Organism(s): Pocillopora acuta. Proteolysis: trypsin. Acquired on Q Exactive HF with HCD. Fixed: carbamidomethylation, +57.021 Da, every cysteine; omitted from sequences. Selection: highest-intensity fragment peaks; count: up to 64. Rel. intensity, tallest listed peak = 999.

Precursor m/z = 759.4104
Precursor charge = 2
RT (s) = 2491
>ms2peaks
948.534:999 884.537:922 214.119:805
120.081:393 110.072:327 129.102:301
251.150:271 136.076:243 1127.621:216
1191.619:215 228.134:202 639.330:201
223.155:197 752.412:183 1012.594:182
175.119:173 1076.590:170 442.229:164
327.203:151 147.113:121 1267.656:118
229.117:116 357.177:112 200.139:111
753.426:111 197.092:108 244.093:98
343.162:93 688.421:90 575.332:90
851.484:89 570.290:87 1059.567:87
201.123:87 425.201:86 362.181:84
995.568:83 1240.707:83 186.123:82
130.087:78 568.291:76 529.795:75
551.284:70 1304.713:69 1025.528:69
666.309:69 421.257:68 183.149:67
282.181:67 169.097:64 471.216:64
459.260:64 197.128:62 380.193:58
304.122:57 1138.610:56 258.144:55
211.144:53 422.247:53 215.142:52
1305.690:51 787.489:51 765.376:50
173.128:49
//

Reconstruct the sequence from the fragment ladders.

The precursor ion (m/z 759.4104, charge 2+) has a neutral mass of 1516.806 Da.

The y ions, taken from the C-terminus, build up from water plus a proton (19.018):
y1 175.119: +156.101 = R
y3 421.257: +246.138 = a mass that would fit F + V
y4 568.291: +147.034 = M(+15.99)
y5 639.330: +71.039 = A
y6 752.412: +113.082 = L/I
y7 851.484: +99.072 = V
y8 948.534: +97.050 = P
y9 1076.590: +128.056 = Q
y10 1191.619: +115.029 = D
y11 1304.713: +113.094 = L/I
MH+ minus the last y ion: 213.10 = a mass that would fit N + V

b ions: N-terminus first, starting mass one proton (1.007):
b2 214.119: +213.112 = a mass that would fit G + R, or N + V
b3 327.203: +113.084 = L/I
b4 442.229: +115.026 = D
b5 570.290: +128.061 = Q

Partial sequence: <213.112>LDQPVLAM[Oxidation]<246.138>R. L is written for L/I.

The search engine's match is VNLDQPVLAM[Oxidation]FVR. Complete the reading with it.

The gap of 213.112 is VN, calculated 213.111.
The gap of 246.138 is FV, calculated 246.137.
The whole peptide comes to 1516.807 Da, against 1516.806 measured.

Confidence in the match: secure, 99%
Assigned peaks:
120.081	imm(F)
175.119	y1
186.123	a2
197.092	b2-17
197.128	internal-PV
200.139	internal-NL-28
201.123	internal-LD-28
214.119	b2
228.134	internal-NL
229.117	internal-LD
244.093	internal-DQ
327.203	b3
343.162	internal-NLD
357.177	internal-LDQ
421.257	y3
425.201	b4-17
442.229	b4
568.291	y4
570.290	b5
575.332	y5-64
639.330	y5
752.412	y6
851.484	y7
884.537	y8-64
948.534	y8
1012.594	y9-64
1059.567	y9-17
1076.590	y9
1127.621	y10-64
1191.619	y10
1240.707	y11-64
1304.713	y11